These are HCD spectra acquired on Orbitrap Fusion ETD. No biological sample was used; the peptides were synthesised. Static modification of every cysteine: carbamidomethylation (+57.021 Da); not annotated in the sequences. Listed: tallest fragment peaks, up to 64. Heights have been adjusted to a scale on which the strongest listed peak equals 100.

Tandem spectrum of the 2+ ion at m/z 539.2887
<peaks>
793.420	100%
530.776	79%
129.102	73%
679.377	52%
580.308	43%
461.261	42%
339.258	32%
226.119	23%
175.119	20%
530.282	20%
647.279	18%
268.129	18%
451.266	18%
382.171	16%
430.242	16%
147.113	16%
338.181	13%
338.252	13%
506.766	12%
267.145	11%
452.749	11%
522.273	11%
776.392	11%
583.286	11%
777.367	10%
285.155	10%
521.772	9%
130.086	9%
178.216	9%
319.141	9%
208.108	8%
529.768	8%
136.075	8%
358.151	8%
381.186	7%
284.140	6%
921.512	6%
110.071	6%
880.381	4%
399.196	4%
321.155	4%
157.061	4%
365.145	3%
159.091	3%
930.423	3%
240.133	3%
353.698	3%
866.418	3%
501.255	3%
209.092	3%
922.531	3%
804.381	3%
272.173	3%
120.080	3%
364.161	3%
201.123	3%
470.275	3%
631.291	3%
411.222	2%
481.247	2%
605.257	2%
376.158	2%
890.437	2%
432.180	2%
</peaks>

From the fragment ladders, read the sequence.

The precursor appears at m/z 539.2887 with charge 2+; its neutral mass is 1076.563 Da.

y series | from C-terminus | start H2O + H+ (19.018):
y1 175.119: +156.101 = R
y2 338.181: +163.062 = Y
y3 451.266: +113.085 = L/I
y4 580.308: +129.042 = E
y5 679.377: +99.069 = V
y6 793.420: +114.043 = N
y7 921.512: +128.092 = K
Intact peptide (MH+) less the final y ion: 156.06 = N with the terminal +42.01

Take a proton (1.007) as the start and read the b series from the N-terminus:
b1 157.061: +156.054 = N with the terminal +42.01
b2 285.155: +128.094 = K
b3 399.196: +114.041 = N

Match: [+42.0106]-NKNVEIYR, calculated mass 1076.561 Da. Telling L from I takes more than these masses.

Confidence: fairly confident
Marked peaks: 793.420 y6, 530.776 precursor-NH3++, 679.377 y5, 580.308 y4, 461.261 y7++, 175.119 y1, 530.282 precursor-H2O++, 268.129 b2-NH3, 451.266 y3, 382.171 b3-NH3, 338.181 y2, 267.145 b2-H2O, 452.749 y7-NH3++, 776.392 y6-NH3, 285.155 b2, 136.075 Imm-Y, 381.186 b3-H2O, 921.512 y7, 399.196 b3, 321.155 y2-NH3, 157.061 b1